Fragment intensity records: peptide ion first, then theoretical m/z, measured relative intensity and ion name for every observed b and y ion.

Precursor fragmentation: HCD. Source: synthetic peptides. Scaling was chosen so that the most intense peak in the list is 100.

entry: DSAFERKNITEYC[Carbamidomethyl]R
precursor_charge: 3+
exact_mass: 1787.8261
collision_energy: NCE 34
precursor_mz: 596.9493
mz_array: [175.119, 203.066, 274.103, 335.150, 364.655, 417.709, 421.172, 474.730, 498.213, 531.272, 542.266, 620.317, 627.255, 684.838, 706.315, 728.303, 758.372, 793.891, 834.410, 837.407, 841.387, 948.453, 955.430, 1083.525]
intensity_array: [17, 41, 8, 7, 2, 4, 2, 19, 35, 6, 2, 26, 40, 48, 2, 69, 100, 81, 7, 6, 15, 4, 6, 2]
label: ["y1", "b2", "b3", "y2", "y5++", "b7++", "b4", "b8++", "y3", "b9++", "y8++", "y9++", "y4", "y10++", "b6", "y5", "y11++", "y12++", "b7", "y13++", "y6", "b8", "y7", "y8"]

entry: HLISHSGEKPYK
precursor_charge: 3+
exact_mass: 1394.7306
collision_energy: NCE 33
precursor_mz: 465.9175
mz_array: [147.113, 251.150, 294.666, 310.176, 338.182, 361.198, 364.234, 366.693, 404.714, 407.229, 431.214, 451.266, 473.243, 495.262, 516.759, 535.324, 543.788, 573.301, 588.325, 625.320, 629.843, 664.366, 675.357, 721.388, 732.379, 808.420, 861.421, 945.479, 989.516, 1032.511]
intensity_array: [46, 100, 66, 21, 28, 4, 19, 6, 16, 66, 13, 43, 23, 18, 25, 16, 8, 29, 8, 14, 31, 5, 3, 37, 2, 62, 9, 5, 7, 8]
label: ["y1", "b2", "b5++", "y2", "b6++", "y6++", "b3", "b7++", "y7++", "y3", "b8++", "b4", "y8++", "b9++", "y9++", "y4", "b10++", "y10++", "b5", "b11++", "y11++", "y5", "b6", "y6", "b7", "y7", "b8", "y8", "b9", "y9"]

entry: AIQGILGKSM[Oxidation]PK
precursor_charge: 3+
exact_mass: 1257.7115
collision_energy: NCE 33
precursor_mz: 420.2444
mz_array: [147.113, 185.128, 244.166, 303.668, 313.187, 332.178, 370.208, 388.720, 391.201, 445.262, 473.773, 478.233, 483.293, 537.802, 594.344, 606.328, 663.349, 776.433, 889.518, 946.539]
intensity_array: [10, 21, 43, 4, 3, 15, 1, 38, 9, 7, 27, 35, 1, 19, 3, 13, 100, 54, 7, 10]
label: ["y1", "b2", "y2", "y5++", "b3", "y6++", "b4", "y7++", "y3", "y8++", "y9++", "y4", "b5", "y10++", "y11++", "y5", "y6", "y7", "y8", "y9"]

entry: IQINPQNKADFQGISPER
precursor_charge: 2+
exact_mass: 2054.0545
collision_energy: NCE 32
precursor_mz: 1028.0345
mz_array: [175.119, 242.150, 355.234, 401.214, 469.277, 488.246, 566.330, 601.330, 624.323, 658.352, 681.344, 694.388, 745.373, 786.410, 793.900, 808.431, 850.921, 907.463, 933.479, 971.492, 1007.563, 1048.506, 1119.543, 1122.590, 1247.638, 1361.681, 1489.739, 1586.792, 1700.835, 1813.919]
intensity_array: [13, 100, 20, 19, 13, 33, 1, 3, 1, 17, 3, 2, 2, 11, 55, 1, 17, 10, 30, 3, 2, 17, 27, 5, 11, 14, 3, 26, 6, 3]
label: ["y1", "b2", "b3", "y3", "b4", "y4", "b5", "y5", "y11++", "y6", "y12++", "b6", "y13++", "y7", "y14++", "b7", "y15++", "y16++", "y8", "y17++", "b9", "y9", "y10", "b10", "y11", "y12", "y13", "y14", "y15", "y16"]

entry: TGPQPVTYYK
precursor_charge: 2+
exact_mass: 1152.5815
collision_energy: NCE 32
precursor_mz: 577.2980
mz_array: [147.113, 159.076, 256.129, 310.176, 384.188, 473.239, 498.263, 526.774, 574.287, 673.356, 770.408, 898.467, 995.520, 1052.541]
intensity_array: [6, 4, 3, 8, 6, 7, 22, 1, 9, 3, 100, 3, 6, 2]
label: ["y1", "b2", "b3", "y2", "b4", "y3", "y8++", "y9++", "y4", "y5", "y6", "y7", "y8", "y9"]

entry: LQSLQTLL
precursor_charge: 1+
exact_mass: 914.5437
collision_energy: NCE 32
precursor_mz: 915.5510
mz_array: [132.102, 242.150, 245.186, 329.182, 346.234, 442.266, 474.292, 570.325, 587.376, 671.372, 784.456]
intensity_array: [1, 100, 7, 97, 2, 21, 8, 10, 2, 15, 8]
label: ["y1", "b2", "y2", "b3", "y3", "b4", "y4", "b5", "y5", "b6", "b7"]

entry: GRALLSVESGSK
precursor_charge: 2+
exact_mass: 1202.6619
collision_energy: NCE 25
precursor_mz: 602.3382
mz_array: [147.113, 214.130, 234.145, 285.167, 291.166, 349.221, 378.198, 398.251, 457.259, 507.241, 511.335, 529.285, 598.367, 606.309, 693.341, 697.436, 806.425, 826.478, 913.510, 919.509, 970.532, 990.547, 1057.564]
intensity_array: [43, 18, 25, 4, 25, 2, 98, 6, 3, 20, 13, 3, 11, 8, 25, 28, 11, 100, 19, 8, 36, 29, 45]
label: ["y1", "b2", "y2", "b3", "y3", "b7++", "y4", "b4", "b9++", "y5", "b5", "b11++", "b6", "y6", "y7", "b7", "y8", "b8", "b9", "y9", "b10", "y10", "b11"]

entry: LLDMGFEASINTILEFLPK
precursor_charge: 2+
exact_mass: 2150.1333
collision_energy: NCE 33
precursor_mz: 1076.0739
mz_array: [147.113, 227.175, 244.166, 342.202, 357.250, 473.243, 504.318, 530.264, 633.361, 677.333, 746.445, 806.375, 859.529, 877.412, 960.576, 1074.619, 1187.703, 1274.735, 1345.773, 1474.815, 1621.884, 1678.905]
intensity_array: [15, 32, 85, 100, 23, 4, 22, 10, 21, 8, 27, 6, 7, 3, 9, 30, 12, 32, 29, 19, 5, 7]
label: ["y1", "b2", "y2", "b3", "y3", "b4", "y4", "b5", "y5", "b6", "y6", "b7", "y7", "b8", "y8", "y9", "y10", "y11", "y12", "y13", "y14", "y15"]

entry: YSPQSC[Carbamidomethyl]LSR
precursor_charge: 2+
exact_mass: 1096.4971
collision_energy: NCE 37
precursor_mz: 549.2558
mz_array: [175.119, 251.103, 262.151, 268.136, 375.235, 424.208, 467.724, 535.266, 622.298, 750.356, 836.361, 847.409, 934.441]
intensity_array: [21, 12, 12, 2, 5, 57, 3, 21, 100, 63, 5, 75, 8]
label: ["y1", "b2", "y2", "y4++", "y3", "y7++", "y8++", "y4", "y5", "y6", "b7", "y7", "y8"]

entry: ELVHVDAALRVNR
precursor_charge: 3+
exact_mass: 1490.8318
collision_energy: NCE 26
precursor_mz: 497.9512
mz_array: [175.119, 243.134, 400.248, 457.762, 479.261, 507.296, 575.826, 625.360, 693.357]
intensity_array: [10, 28, 38, 24, 21, 59, 100, 55, 7]
label: ["y1", "b2", "y7++", "y8++", "b4", "y9++", "y10++", "y11++", "b6"]

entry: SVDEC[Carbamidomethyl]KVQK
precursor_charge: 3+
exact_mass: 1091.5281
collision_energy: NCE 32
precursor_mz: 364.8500
mz_array: [147.113, 187.108, 251.671, 275.171, 302.135, 331.686, 374.240, 396.208, 453.721, 502.335, 503.255, 662.365, 791.408, 906.435]
intensity_array: [100, 48, 2, 32, 4, 24, 58, 6, 28, 30, 3, 56, 9, 10]
label: ["y1", "b2", "y4++", "y2", "b3", "y5++", "y3", "y6++", "y7++", "y4", "y8++", "y5", "y6", "y7"]

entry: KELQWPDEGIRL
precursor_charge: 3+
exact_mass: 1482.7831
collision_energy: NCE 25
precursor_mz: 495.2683
mz_array: [132.102, 258.145, 288.203, 343.187, 371.229, 391.713, 400.219, 401.287, 449.227, 458.309, 493.259, 499.287, 513.748, 557.288, 587.351, 685.367, 702.378, 782.420, 799.431, 897.446]
intensity_array: [4, 2, 4, 11, 4, 6, 100, 3, 2, 24, 17, 34, 1, 2, 22, 43, 27, 3, 41, 3]
label: ["y1", "b2", "y2", "b5++", "b3", "b6++", "y7++", "y3", "b7++", "y4", "y8++", "b4", "b8++", "y9++", "y5", "b5", "y6", "b6", "y7", "b7"]

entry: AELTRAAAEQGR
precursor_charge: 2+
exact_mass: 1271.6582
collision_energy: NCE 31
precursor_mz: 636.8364
mz_array: [175.119, 201.087, 360.199, 536.797, 631.316, 702.353, 913.474]
intensity_array: [50, 33, 50, 100, 17, 33, 50]
label: ["y1", "b2", "y3", "y10++", "y6", "y7", "b9"]